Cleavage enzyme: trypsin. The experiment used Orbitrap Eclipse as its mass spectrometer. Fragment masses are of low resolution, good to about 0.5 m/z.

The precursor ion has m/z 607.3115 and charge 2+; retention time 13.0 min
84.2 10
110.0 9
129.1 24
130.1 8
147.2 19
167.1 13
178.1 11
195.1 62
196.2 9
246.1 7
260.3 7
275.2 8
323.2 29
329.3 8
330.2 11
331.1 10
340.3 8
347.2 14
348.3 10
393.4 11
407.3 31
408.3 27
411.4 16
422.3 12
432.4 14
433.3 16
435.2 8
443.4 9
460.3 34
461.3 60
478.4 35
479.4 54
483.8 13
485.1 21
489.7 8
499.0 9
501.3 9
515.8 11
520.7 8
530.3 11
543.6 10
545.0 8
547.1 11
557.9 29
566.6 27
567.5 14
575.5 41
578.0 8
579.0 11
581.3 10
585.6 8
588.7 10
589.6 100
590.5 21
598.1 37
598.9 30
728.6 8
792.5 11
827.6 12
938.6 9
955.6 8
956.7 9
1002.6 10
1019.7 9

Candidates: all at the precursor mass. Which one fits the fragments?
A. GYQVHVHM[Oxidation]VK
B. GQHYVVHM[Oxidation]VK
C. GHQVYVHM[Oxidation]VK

C, namely GHQVYVHM[Oxidation]VK. Matches among the b and y ions: 9 for A, 10 for B and 13 for C.

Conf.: 99%
Peak annotations: 195.1 b2, 598.1 prec-18^2, 323.2 b3, 129.1 y1-18, 147.2 y1, 167.1 a2, 422.3 b4, 530.3 y4, 792.5 y6, 579.0 y9^2, 393.4 y3, 1002.6 y8-17, 1019.7 y8, 110.0 H immonium, 246.1 y2